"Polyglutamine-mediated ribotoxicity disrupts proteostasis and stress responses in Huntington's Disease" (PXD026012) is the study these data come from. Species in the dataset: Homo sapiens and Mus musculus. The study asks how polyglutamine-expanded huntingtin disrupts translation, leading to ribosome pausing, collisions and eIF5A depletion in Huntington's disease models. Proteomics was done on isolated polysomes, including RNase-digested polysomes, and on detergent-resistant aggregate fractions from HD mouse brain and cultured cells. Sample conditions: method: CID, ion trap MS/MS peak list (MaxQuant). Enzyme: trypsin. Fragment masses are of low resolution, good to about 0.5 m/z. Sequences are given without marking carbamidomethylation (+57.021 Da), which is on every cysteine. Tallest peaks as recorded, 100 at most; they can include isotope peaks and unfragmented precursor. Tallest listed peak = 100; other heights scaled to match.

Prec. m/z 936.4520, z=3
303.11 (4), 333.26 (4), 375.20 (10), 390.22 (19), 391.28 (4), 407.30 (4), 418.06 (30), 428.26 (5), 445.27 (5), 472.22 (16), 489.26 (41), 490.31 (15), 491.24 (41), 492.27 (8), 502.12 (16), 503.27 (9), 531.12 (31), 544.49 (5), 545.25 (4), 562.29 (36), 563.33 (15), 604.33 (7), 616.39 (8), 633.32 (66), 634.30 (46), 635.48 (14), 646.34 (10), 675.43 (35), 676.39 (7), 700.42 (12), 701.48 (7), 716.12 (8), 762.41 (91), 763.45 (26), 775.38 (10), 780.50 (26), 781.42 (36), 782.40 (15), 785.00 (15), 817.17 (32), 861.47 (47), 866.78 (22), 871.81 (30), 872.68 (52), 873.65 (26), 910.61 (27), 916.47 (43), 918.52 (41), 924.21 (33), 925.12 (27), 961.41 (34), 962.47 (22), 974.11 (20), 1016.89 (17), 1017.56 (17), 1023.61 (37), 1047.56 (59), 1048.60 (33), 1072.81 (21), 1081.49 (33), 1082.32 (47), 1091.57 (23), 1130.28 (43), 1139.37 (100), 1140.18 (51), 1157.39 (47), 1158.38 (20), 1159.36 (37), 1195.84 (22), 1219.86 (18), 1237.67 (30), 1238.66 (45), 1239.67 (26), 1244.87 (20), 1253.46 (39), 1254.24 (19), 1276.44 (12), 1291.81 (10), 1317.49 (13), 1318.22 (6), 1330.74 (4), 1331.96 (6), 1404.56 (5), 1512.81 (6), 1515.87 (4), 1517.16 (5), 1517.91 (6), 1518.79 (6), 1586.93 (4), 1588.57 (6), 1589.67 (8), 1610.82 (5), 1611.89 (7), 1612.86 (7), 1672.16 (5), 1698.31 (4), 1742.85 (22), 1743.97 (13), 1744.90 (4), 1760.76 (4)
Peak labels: y3 at 333.26, y4 at 390.22, y5 at 491.24, y6 at 562.29, y7 at 675.43, y8 at 762.41, y9 at 861.47, y10 at 1047.56, y16(2+) at 817.17, y18(2+) at 924.21, y20(2+) at 1016.89, y21(2+) at 1081.49, y22(2+) at 1139.37, y23(2+) at 1195.84, y24(2+) at 1253.46, y25(2+) at 1317.49, b2 at 303.11, b3 at 418.06, b4 at 531.12, b6 at 775.38, b8 at 961.41, b11 at 1276.44, b12 at 1404.56, b16 at 1760.76, b17(2+) at 974.11, b18(2+) at 1023.61, b21(2+) at 1159.36, b16-H2O at 1742.85, b16-H2O(2+) at 871.81, b5 or y13(2+) at 646.34, y4 isotope at 391.28, y5 isotope at 492.27, y6 isotope at 563.33, y7 isotope at 676.39, y8 isotope at 763.45, b8 isotope at 962.47, y10 isotope at 1048.60, b16-H2O isotope at 1743.97
ID: [Carbamyl]-MQDLDEDATLTQLATAWVSLATGGEK (0.90)
PTMs: carbamylation on the N-terminus
Molecular formula: C119H191N31O45S
Intensity explained: 47%
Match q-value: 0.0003
Taxon: Homo sapiens
Stretches of unproven order: D7-A8, T9-L10, L13-A16, G24-K26